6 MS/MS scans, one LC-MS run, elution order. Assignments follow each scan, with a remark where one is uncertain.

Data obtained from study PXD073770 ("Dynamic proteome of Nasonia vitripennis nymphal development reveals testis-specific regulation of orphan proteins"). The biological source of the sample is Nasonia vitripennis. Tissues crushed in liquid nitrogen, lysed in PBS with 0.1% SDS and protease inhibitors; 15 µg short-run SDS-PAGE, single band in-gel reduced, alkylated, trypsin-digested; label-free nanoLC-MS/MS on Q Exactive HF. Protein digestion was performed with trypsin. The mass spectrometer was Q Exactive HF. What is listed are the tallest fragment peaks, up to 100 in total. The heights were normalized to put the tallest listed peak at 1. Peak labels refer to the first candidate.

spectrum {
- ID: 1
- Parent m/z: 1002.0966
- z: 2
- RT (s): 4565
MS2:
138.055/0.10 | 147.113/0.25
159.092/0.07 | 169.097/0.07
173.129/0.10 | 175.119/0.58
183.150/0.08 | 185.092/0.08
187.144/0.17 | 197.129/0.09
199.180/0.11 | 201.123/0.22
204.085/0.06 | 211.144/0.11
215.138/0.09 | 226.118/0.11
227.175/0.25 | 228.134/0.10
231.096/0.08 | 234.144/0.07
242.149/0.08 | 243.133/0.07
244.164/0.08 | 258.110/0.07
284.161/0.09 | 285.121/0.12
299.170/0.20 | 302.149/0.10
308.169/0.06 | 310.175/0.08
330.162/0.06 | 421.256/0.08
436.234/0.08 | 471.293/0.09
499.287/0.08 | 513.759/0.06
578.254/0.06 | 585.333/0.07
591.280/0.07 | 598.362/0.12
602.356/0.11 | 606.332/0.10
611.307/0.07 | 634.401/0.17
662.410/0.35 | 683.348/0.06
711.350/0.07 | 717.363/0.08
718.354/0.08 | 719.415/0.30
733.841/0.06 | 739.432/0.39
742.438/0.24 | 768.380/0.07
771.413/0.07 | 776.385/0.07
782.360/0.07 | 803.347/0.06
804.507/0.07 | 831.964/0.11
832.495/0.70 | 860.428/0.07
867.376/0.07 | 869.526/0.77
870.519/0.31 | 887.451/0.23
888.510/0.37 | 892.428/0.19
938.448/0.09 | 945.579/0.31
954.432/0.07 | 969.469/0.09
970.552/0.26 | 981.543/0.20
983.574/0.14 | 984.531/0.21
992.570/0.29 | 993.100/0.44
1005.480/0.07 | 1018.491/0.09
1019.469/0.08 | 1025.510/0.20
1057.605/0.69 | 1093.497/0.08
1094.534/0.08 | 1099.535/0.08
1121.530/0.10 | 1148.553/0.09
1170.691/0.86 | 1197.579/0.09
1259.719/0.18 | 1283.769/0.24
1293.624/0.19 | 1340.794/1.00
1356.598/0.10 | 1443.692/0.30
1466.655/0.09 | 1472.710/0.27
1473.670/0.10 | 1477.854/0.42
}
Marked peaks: [(1340.794, "y13"), (1170.691, "y11"), (869.526, "y8"), (832.495, "b8"), (1057.605, "y10"), (175.119, "y1"), (993.100, "precursor-17^2"), (1477.854, "y14"), (739.432, "y14^2"), (888.510, "y17^2"), (662.410, "b6"), (945.579, "b9"), (719.415, "b7"), (992.570, "precursor-18^2"), (970.552, "y9"), (227.175, "b2"), (1283.769, "y12"), (201.123, "internal LS"), (299.170, "internal IGQ"), (634.401, "a6"), (602.356, "y5"), (199.180, "a2"), (831.964, "y16^2"), (173.129, "internal LS-28"), (228.134, "internal NI"), (421.256, "internal HGIL"), (436.234, "internal IGQH"), (585.333, "y5-17"), (804.507, "a8"), (169.097, "internal PA")]
Interpretation: LLIGQHGILSTPAVSNIIR isolated at M+1
Estimated confidence: 0.99
Also possible: none
Mods: none; Molecular formula: C90H156N26O25; From protein: phosphoglucomutase (alpha-D-glucose-1,6-bisphosphate-dependent) (100124235, A0A7M7LMW8); Measured neutral mass: 2002.179 Da (M+1 peak)

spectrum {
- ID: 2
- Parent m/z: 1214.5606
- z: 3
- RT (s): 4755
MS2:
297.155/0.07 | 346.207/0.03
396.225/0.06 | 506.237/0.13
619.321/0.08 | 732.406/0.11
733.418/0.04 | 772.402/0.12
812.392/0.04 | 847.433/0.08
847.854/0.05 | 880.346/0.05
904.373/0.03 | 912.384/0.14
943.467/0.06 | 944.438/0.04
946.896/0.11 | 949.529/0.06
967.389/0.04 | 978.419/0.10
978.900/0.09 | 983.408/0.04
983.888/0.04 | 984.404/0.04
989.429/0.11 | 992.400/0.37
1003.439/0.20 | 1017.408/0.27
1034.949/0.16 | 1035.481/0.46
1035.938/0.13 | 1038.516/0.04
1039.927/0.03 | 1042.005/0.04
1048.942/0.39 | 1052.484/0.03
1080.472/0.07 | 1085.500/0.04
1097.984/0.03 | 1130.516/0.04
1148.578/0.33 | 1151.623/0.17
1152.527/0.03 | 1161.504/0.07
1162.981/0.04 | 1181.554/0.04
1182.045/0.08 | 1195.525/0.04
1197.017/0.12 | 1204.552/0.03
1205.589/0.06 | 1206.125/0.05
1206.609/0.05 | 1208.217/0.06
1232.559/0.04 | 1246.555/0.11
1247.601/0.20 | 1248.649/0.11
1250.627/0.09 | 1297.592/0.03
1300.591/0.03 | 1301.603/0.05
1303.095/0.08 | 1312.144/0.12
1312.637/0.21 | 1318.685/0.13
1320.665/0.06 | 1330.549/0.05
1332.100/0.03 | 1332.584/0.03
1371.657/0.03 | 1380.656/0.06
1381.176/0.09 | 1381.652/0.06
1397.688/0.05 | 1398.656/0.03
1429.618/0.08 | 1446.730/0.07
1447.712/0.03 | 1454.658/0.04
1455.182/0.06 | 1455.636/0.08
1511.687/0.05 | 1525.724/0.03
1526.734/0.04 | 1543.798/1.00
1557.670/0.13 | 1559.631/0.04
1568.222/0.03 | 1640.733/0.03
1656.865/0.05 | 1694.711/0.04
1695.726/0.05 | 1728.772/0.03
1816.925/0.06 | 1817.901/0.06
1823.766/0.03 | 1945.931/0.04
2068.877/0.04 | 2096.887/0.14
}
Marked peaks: [(1543.798, "y14"), (1035.481, "y9"), (1048.942, "b18^2"), (992.400, "b17^2"), (1148.578, "y10"), (1017.408, "b9"), (1312.637, "y23^2 M+1"), (912.384, "b16^2"), (2096.887, "b18"), (1318.685, "y12"), (1557.670, "b14"), (506.237, "y4"), (772.402, "y14^2"), (1312.144, "y23^2"), (1197.017, "b21^2"), (732.406, "y6"), (1246.555, "b22^2"), (619.321, "y5"), (1429.618, "b13"), (847.433, "y7"), (1303.095, "b23^2"), (1446.730, "y13"), (297.155, "internal PQA"), (1161.504, "b20^2"), (396.225, "internal PQAV"), (1816.925, "y16"), (1208.217, "precursor-17^3"), (1380.656, "y24^2"), (1656.865, "y15"), (880.346, "b8"), (1695.726, "b15 M+1"), (847.854, "b15^2"), (1330.549, "b12"), (1694.711, "b15"), (1042.005, "y18^2"), (983.888, "b17-17^2"), (1945.931, "y17"), (983.408, "b17-18^2"), (2068.877, "a18"), (1454.658, "b26^2"), (1371.657, "y24-18^2"), (1039.927, "b18-18^2"), (346.207, "y3"), (1823.766, "b16")]
Interpretation: AISDC(+57.02)GFEHPSEVQHEC(+57.02)IPQAVLGMDILC(+57.02)QAK isolated at M+2
Estimated confidence: 0.99
Also possible: none
Mods: carbamidomethylation on C5, carbamidomethylation on C17 and carbamidomethylation on C29; Molecular formula: C154H243N43O51S4; Measured neutral mass: 3640.660 Da (M+2 peak)

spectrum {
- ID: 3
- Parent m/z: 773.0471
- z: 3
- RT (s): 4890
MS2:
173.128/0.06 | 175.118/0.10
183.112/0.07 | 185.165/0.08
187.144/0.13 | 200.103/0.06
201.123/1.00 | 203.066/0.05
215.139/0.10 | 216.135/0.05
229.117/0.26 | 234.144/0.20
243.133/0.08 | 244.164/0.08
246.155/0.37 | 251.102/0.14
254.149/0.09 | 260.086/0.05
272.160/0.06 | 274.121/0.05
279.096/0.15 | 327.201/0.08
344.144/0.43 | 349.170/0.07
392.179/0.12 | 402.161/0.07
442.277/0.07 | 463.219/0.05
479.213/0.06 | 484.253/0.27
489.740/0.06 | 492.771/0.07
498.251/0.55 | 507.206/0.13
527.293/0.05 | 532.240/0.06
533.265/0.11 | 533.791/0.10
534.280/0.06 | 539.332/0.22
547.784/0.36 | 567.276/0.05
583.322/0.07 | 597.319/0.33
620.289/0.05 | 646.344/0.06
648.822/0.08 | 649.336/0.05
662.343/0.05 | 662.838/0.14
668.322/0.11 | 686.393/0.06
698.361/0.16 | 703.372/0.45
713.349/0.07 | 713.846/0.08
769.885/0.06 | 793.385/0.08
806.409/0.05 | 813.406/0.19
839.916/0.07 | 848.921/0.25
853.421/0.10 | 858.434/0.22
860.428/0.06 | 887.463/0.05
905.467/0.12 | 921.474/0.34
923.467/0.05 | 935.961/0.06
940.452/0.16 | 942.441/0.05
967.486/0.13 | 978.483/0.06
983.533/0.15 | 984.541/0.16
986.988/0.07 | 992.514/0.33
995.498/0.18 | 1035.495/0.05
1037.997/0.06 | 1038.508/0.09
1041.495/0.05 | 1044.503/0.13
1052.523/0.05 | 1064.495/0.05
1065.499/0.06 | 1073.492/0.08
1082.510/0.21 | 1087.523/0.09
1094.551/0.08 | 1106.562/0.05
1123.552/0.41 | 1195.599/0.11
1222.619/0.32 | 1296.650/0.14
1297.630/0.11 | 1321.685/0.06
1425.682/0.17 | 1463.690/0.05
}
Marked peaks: [(201.123, "a2"), (344.144, "b3"), (484.253, "y9^2"), (229.117, "b2"), (848.921, "y16^2"), (1082.510, "y10"), (234.144, "y2"), (813.406, "y15^2"), (1425.682, "y13"), (940.452, "b17-17^2"), (1296.650, "y12"), (967.486, "y9"), (507.206, "b4"), (1044.503, "y19^2"), (905.467, "y17^2"), (392.179, "internal IDY"), (1195.599, "y11"), (668.322, "y6"), (254.149, "internal LAS-18"), (648.822, "y12^2"), (713.846, "y13^2 M+1"), (713.349, "y13^2"), (349.170, "y3"), (839.916, "y16-18^2"), (986.988, "y18^2"), (978.483, "y18-17^2"), (1065.499, "y10-17"), (769.885, "y14^2"), (272.160, "internal LAS"), (479.213, "a4"), (567.276, "y5"), (463.219, "internal DYLA"), (1035.495, "y19-18^2"), (216.135, "y2-18"), (620.289, "b5"), (1463.690, "b13"), (1064.495, "y10-18")]
Interpretation: DIDYLASIETLDNGKTFADSK isolated at M+1
Estimated confidence: 0.99
Also possible: none
Mods: none; Molecular formula: C101H158N24O38; From protein: Aldehyde dehydrogenase domain-containing protein (A0A7M7QWC3); Measured neutral mass: 2316.119 Da (M+1 peak)

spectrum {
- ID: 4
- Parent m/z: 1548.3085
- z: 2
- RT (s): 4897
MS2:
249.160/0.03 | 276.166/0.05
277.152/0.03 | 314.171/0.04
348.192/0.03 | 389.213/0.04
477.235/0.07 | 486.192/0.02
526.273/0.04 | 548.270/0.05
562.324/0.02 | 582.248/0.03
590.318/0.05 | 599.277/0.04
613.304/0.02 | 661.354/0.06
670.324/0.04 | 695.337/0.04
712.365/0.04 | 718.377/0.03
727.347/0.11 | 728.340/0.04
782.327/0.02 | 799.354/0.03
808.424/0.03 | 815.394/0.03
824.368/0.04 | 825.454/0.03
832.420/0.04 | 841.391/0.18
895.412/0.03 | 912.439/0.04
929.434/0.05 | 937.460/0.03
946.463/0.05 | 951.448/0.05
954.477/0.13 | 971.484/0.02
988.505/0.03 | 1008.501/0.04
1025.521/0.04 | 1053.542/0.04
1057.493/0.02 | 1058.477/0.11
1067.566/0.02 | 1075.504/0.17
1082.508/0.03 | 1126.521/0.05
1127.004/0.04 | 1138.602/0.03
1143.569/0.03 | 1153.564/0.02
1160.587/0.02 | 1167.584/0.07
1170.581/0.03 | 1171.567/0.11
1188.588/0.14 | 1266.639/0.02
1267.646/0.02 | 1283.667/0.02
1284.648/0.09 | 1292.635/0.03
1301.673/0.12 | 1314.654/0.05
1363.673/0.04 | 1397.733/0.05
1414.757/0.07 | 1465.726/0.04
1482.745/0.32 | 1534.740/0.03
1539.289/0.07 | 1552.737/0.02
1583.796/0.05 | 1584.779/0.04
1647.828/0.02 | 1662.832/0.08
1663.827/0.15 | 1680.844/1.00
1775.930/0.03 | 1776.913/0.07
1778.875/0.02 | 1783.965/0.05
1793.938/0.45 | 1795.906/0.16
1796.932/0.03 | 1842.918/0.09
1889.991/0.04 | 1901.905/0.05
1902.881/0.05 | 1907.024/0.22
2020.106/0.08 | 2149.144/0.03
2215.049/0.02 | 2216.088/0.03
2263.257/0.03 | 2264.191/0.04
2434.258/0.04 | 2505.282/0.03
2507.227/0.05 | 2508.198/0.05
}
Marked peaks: [(1680.844, "y17"), (1793.938, "y18"), (1482.745, "y15"), (1907.024, "y19"), (841.391, "y9"), (1075.504, "b10"), (1663.827, "y17-17"), (1188.588, "b11"), (954.477, "y10"), (1301.673, "b12"), (1058.477, "b10-17"), (727.347, "y8"), (1171.567, "b11-17"), (1284.648, "b12-17"), (2020.106, "y20"), (1662.832, "y17-18"), (1539.289, "precursor-17^2"), (1776.913, "y18-17"), (477.235, "b4"), (1167.584, "y12"), (1414.757, "b13"), (661.354, "b6"), (1314.654, "y13"), (1583.796, "y16"), (946.463, "b9"), (1397.733, "b13-17"), (929.434, "b9-17"), (590.318, "b5"), (670.324, "y7"), (1053.542, "y11"), (1465.726, "y15-17"), (389.213, "y4"), (2434.258, "y24"), (824.368, "y9-17"), (526.273, "y5"), (1889.991, "y19-17"), (314.171, "internal IAE"), (832.420, "b8"), (2149.144, "y21"), (2505.282, "y25"), (1170.581, "b11-18"), (1775.930, "y18-18"), (815.394, "b8-17"), (718.377, "b7"), (348.192, "b3"), (249.160, "a2"), (277.152, "b2"), (613.304, "y6"), (1283.667, "b12-18"), (562.324, "a5"), (1057.493, "b10-18"), (1160.587, "a11")]
Interpretation: YIAELAGNNEIILPTPAFNVINGGSHAGNK isolated at M+1
Estimated confidence: 0.99
Also possible: none
Mods: none; Molecular formula: C138H216N38O43; Measured neutral mass: 3094.602 Da (M+1 peak)

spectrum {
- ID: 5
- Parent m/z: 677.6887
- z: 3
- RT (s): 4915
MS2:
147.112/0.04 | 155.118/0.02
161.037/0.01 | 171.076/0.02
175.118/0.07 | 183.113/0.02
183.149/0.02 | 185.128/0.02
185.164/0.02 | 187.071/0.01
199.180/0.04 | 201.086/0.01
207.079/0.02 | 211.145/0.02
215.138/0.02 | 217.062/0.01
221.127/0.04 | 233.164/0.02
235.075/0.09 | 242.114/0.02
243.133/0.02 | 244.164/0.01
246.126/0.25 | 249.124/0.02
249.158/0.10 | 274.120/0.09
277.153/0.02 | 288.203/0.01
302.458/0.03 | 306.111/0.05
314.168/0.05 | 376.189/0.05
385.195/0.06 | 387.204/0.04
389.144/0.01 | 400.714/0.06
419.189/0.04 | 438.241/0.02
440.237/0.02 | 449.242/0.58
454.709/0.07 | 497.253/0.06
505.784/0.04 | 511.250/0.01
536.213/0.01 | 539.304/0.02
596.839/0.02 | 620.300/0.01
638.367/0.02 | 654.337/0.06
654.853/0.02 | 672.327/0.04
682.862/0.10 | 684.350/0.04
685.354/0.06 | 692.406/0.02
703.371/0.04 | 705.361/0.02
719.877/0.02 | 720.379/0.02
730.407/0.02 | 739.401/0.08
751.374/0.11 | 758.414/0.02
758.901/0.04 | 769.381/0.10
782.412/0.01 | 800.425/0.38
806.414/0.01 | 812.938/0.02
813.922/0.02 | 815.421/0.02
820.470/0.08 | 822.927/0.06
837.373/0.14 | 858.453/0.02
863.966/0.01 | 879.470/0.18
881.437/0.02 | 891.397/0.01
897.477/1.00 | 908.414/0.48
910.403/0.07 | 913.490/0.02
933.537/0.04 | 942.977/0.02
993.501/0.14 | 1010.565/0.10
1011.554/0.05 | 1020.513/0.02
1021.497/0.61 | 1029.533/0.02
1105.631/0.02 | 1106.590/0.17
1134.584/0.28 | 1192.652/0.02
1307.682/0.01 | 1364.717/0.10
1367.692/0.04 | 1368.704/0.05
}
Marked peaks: [(897.477, "y8"), (1021.497, "b9"), (449.242, "y8^2"), (908.414, "b8"), (800.425, "y7"), (1134.584, "b10"), (246.126, "a2"), (879.470, "y16^2"), (1106.590, "a10"), (837.373, "b7"), (993.501, "a9"), (1010.565, "y9"), (274.120, "b2"), (400.714, "y7^2"), (822.927, "y15^2"), (685.354, "y6-18"), (314.168, "internal IEA"), (703.371, "y6"), (387.204, "b3"), (147.112, "y1"), (505.784, "y9^2"), (183.149, "internal LP-28"), (1105.631, "y10-18"), (185.128, "internal AL"), (438.241, "internal PPSR"), (758.414, "y14^2"), (211.145, "internal LP"), (440.237, "y8-18^2"), (215.138, "internal IE-28"), (243.133, "internal IE"), (942.977, "b17^2"), (813.922, "y15-18^2"), (782.412, "y7-18"), (201.086, "internal EA")]
Interpretation: C(+57.02)LIEALDAILPPSRPTDK + a sodium ion in place of a proton (+21.982 Da) (site open)
Estimated confidence: 0.90
Also possible: none
Measured neutral mass: 2030.044 Da

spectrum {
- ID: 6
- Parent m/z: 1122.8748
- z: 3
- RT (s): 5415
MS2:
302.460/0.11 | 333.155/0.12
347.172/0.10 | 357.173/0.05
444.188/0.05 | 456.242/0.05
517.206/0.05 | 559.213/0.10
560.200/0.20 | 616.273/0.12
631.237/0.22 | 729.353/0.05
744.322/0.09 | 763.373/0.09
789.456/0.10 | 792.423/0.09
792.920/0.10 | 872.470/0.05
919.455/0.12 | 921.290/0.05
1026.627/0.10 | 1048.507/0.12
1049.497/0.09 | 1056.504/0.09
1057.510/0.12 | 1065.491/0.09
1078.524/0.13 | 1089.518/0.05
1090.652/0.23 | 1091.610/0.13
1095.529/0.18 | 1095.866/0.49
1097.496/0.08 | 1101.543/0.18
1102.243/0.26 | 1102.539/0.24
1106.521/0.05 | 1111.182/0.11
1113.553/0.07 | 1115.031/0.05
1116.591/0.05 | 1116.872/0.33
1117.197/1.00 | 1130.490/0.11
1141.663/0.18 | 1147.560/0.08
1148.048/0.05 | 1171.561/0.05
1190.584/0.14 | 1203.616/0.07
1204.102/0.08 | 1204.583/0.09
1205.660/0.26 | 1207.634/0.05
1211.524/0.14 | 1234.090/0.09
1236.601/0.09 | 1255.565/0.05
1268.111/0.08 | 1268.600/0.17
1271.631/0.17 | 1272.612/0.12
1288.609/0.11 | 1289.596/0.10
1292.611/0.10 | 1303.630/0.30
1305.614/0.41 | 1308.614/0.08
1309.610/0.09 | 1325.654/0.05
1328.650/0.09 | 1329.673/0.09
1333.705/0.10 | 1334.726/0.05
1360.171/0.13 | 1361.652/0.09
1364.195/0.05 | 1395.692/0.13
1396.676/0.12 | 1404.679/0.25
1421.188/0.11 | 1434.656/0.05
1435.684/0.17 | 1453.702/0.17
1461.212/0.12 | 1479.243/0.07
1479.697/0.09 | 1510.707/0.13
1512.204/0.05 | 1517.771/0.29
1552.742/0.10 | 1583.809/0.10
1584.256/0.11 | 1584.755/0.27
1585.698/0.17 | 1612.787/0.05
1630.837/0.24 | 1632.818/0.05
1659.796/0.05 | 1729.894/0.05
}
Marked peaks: [(1117.197, "precursor-17^3"), (1116.872, "precursor-18^3"), (1303.630, "y22^2"), (1584.755, "y27^2 M+1"), (1205.660, "y10"), (631.237, "b6-17"), (560.200, "b5-17"), (1271.631, "y22-64^2"), (1395.692, "y24^2"), (1510.707, "y26^2"), (1360.171, "y23^2"), (1057.510, "b10-18 M+1"), (1584.256, "y27^2"), (1130.490, "b20-17^2"), (789.456, "y6"), (347.172, "b3"), (792.920, "y13^2 M+1"), (1289.596, "b23^2"), (559.213, "b5-18"), (1026.627, "y9-64"), (1056.504, "b10-18"), (792.423, "y13^2"), (744.322, "b7-17"), (1268.111, "y21^2"), (1203.616, "y20^2"), (1089.518, "y18^2"), (444.188, "b4-18")]
Interpretation: QAFDDAIAELDTLNEDSYKDSTLIM(+15.99)QLLR + a sodium ion in place of a proton (+21.982 Da) (site open)
Estimated confidence: 0.40
Also possible: other (prob. 0.60)
Measured neutral mass: 3365.603 Da